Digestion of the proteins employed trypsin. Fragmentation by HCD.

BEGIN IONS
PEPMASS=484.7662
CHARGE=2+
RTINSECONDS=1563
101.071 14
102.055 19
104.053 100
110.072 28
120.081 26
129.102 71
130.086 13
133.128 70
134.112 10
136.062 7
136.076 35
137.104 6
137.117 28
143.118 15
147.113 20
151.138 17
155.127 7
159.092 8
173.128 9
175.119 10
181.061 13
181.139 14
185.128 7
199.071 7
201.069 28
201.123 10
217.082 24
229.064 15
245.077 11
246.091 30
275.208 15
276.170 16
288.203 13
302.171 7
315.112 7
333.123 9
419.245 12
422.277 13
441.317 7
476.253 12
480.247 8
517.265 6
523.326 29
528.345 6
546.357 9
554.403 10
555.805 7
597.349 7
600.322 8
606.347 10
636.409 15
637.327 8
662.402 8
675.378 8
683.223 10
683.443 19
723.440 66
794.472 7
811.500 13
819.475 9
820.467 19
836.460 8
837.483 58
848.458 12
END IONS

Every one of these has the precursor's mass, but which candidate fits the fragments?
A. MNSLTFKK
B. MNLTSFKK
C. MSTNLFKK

Option A.

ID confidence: 99%
Annotation: {"104.053": "immonium M", "120.081": "immonium F", "129.102": "y1-H2O", "130.086": "y1-NH3", "147.113": "y1", "173.128": "internal-SL-CO", "201.123": "internal-SL", "229.064": "b2-NH3", "246.091": "b2", "275.208": "y2", "276.170": "internal-FK", "302.171": "internal-SLT", "315.112": "b3-H2O", "333.123": "b3", "419.245": "y7++", "422.277": "y3", "476.253": "prec-NH3++", "523.326": "y4", "636.409": "y5", "723.440": "y6", "819.475": "y7-H2O", "837.483": "y7"}